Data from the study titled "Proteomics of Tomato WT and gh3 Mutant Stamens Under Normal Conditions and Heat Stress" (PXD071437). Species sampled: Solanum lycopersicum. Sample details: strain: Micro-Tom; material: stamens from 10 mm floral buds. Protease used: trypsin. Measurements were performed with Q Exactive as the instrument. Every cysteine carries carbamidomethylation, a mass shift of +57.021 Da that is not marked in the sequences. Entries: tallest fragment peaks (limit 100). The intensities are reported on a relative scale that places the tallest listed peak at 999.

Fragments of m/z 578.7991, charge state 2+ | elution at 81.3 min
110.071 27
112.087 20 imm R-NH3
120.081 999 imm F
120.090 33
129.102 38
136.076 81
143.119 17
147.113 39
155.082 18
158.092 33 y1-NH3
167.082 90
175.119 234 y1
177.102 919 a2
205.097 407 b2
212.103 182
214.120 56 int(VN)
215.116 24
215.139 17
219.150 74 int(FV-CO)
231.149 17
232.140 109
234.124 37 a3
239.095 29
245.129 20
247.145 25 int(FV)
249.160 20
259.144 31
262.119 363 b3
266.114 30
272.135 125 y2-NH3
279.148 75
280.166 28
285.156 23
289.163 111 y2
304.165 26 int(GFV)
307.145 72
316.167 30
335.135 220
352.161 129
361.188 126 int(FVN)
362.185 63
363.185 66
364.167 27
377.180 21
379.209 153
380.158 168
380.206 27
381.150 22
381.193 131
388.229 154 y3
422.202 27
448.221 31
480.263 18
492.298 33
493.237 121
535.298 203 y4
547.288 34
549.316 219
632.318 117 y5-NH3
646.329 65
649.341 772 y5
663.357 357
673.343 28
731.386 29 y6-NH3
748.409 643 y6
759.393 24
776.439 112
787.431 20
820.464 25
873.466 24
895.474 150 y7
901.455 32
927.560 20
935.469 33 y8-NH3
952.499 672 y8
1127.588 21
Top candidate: GFGFVNFVNR
Assignment confidence: confident
PTMs: none | Mass error: +1.0 ppm | Bonds covered: 8 of 9 | Observed mass: 1155.584 Da | Order not shown by the fragments: G1-F2